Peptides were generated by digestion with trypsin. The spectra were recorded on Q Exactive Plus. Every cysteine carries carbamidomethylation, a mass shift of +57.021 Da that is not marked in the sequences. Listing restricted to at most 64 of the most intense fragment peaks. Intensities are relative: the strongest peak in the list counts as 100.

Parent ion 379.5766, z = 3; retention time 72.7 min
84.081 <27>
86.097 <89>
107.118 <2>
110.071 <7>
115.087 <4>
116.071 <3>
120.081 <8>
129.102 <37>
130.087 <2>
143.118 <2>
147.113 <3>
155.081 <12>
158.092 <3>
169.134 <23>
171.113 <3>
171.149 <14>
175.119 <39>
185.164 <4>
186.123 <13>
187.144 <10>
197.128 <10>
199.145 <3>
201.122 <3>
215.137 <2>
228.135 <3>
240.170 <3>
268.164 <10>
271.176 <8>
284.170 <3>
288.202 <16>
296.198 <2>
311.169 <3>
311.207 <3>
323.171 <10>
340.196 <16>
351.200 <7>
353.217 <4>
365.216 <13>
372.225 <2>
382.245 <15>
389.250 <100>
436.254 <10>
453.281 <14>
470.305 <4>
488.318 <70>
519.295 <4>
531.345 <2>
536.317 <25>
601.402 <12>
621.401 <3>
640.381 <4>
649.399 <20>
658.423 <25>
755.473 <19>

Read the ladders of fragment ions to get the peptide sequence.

For the precursor at m/z 379.5766 in charge state 3+, the neutral mass is 1135.708 Da.

y ladder, starting at 19.018 for water plus a proton, read from the C-terminus:
y1 175.119: +156.101 = R
y2 288.202: +113.083 = L/I
y3 389.250: +101.048 = T
y4 488.318: +99.068 = V
y5 601.402: +113.084 = L/I
y6 658.423: +57.021 = G
y7 755.473: +97.050 = P
MH+ - last y ion: 381.24 = a stretch of undetermined residues

Beginning at a proton (1.007), read the b ions from the N-terminus:
b2 186.123: +185.116 = tentatively G + K, order unknown
b4 382.245: +196.122 = tentatively P + V, order unknown
b6 536.317: +154.072 = tentatively G + P, order unknown
b7 649.399: +113.082 = L/I

Combined: (185.116 Da)(196.122 Da)PGLVTLR. These steps give only the mass of each gap. L = Leu or Ile.

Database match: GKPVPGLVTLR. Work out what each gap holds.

185.116 Da is GK, whose residues add up to 185.116.
196.122 Da is PV, whose residues add up to 196.121.
Calculated mass 1135.708 Da; observed 1135.708 Da.

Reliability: secure
Assigned peaks:
- y1+, 175.119
- y2+, 288.202
- y3+, 389.250
- y4+, 488.318
- y5+, 601.402
- y6+, 658.423
- y7+, 755.473
- b2+, 186.123
- b4+, 382.245
- b6+, 536.317
- b7+, 649.399
- y1-NH3+, 158.092
- y2-NH3+, 271.176
- y3-NH3+, 372.225
- y4-H2O+, 470.305
- y10-H2O++, 531.345
- b4-NH3+, 365.216
- b6-NH3+, 519.295
- GL-CO internal, 143.118
- PG internal, 155.081
- PV-CO internal, 169.134
- GL internal, 171.113
- TL-CO internal, 187.144
- PV internal, 197.128
- VT internal, 201.122
- TL internal, 215.137
- PGL internal, 268.164
- PVPG internal, 351.200
- immonium K-NH3, 84.081
- immonium L/I, 86.097